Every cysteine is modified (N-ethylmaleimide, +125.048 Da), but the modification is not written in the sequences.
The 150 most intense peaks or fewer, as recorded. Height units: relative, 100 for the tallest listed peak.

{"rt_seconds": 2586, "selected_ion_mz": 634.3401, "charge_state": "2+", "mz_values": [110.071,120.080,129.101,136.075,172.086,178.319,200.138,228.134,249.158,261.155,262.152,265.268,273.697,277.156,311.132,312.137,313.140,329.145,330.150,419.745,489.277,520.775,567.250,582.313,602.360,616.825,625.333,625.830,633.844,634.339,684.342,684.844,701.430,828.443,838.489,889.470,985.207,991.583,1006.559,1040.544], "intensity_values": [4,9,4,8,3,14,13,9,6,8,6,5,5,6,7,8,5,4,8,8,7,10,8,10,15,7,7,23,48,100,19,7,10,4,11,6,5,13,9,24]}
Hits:
1) NLSDHVINISR	99%
Formula: C53H90N18O18; Share of listed intensity explained: 53%; Backbone bonds with an ion: 6 of 10; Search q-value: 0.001; Neutral mass: 1266.666 Da; Order not fixed by the main ion series: N1-L2, S3-D4, N8-I9, S10-R11
Fragment matches: 110.071 (imm H), 200.138 (a2), 228.134 (b2), 262.152 (y2), 419.745 (y7++), 489.277 (y4), 520.775 (y9++), 567.250 (b5), 602.360 (y5), 625.333 (prec-H2O++), 625.830 (prec-NH3++), 634.339 (prec++), 701.430 (y6), 838.489 (y7), 1040.544 (y9)

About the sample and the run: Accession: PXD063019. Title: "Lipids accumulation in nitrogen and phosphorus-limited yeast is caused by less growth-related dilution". The study's record names Yarrowia lipolytica and Rhodotorula toruloides. The proteins were cleaved with trypsin. Fragmentation technique: HCD.